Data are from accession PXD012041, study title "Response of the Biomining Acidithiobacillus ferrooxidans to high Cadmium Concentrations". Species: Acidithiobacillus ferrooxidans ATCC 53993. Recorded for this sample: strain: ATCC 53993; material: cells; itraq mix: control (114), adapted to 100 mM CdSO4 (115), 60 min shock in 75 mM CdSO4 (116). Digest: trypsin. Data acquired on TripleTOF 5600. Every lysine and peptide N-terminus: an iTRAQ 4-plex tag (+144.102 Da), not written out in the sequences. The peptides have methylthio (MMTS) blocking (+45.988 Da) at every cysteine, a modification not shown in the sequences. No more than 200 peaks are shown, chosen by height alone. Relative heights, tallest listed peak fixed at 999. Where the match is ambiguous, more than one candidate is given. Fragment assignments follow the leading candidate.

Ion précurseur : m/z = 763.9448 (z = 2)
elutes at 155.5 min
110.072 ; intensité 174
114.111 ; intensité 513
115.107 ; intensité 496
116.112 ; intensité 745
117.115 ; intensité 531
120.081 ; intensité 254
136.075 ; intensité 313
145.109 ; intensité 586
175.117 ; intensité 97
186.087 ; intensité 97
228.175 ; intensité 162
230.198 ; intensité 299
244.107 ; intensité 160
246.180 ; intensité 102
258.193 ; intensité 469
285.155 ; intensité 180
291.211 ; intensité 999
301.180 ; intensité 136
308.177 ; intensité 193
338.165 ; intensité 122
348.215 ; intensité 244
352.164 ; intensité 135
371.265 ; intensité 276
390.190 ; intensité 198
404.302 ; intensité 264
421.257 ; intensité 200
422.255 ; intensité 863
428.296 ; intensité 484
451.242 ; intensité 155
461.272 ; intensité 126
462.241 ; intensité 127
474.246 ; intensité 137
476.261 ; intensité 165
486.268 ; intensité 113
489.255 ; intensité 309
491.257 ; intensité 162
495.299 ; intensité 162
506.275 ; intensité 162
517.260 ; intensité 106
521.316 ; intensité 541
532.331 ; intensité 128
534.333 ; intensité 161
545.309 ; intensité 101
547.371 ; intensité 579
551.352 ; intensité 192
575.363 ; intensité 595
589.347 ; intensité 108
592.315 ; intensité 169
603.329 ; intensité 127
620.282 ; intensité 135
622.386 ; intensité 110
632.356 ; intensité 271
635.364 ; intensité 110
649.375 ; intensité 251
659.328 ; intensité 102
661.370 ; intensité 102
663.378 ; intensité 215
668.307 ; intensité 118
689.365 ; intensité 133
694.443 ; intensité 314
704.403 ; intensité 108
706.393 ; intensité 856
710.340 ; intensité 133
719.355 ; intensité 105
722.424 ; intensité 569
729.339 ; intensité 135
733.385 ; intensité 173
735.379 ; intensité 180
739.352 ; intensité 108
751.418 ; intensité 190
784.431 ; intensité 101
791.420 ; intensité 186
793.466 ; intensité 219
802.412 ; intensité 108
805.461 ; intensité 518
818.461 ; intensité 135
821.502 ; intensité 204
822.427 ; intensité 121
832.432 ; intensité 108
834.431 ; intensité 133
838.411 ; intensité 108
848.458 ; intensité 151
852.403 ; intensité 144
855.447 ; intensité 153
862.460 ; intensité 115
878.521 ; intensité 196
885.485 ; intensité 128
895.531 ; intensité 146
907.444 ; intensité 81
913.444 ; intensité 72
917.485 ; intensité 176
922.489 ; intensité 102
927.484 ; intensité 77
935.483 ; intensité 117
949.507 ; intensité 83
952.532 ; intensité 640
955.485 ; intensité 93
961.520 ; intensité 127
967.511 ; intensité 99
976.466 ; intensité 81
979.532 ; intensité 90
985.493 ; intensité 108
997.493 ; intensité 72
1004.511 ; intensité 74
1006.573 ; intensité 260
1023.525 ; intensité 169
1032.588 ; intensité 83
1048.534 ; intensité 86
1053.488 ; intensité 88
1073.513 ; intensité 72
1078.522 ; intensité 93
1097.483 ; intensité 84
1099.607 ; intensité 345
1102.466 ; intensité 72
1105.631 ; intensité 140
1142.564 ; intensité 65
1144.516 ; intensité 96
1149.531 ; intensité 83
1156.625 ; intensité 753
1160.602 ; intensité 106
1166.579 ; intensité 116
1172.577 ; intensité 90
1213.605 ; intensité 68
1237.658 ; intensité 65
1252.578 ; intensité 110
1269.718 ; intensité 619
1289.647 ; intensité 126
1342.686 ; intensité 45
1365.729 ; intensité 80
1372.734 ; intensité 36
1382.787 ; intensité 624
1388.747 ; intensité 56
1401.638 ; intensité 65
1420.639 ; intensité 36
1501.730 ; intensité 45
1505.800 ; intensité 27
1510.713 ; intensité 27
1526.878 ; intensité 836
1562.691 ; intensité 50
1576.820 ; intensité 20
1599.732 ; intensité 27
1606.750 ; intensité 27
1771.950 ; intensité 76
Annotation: 291.211 y1 +K | 422.255 y2 +M | 521.316 y3 +V | 649.375 y4 +Q | 706.393 y5 +G | 805.461 y6 +V | 952.532 y7 +F | 1099.607 y8 +F | 1156.625 y9 +G | 1269.718 y10 +L | 635.364 y10^2+ | 258.193 b1 +L | 428.296 b3 +LG | 575.363 b4 +F | 722.424 b5 +F | 821.502 b6 +V | 878.521 b7 +G | 1006.573 b8 +Q | 1105.631 b9 +V | 632.356 y4-17 | 689.365 y5-17 | 230.198 a1 | 547.371 a4 | 186.087 internal GQ | 285.155 internal VGQ | 352.164 internal GFF | 120.081 imm. F | 145.109 intact tag | 114.111 reporter | 115.107 reporter | 116.112 reporter | 117.115 reporter
Interpretation: LLGFFVGQVMK [99%]
Molecular formula: C68[13C]6H119N15[15N]2O15S
Mass error: -12.0 ppm
Cleavages seen: 10 of 10
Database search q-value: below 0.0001
Organism: Acidithiobacillus ferrooxidans
Observed mass: 1525.875 Da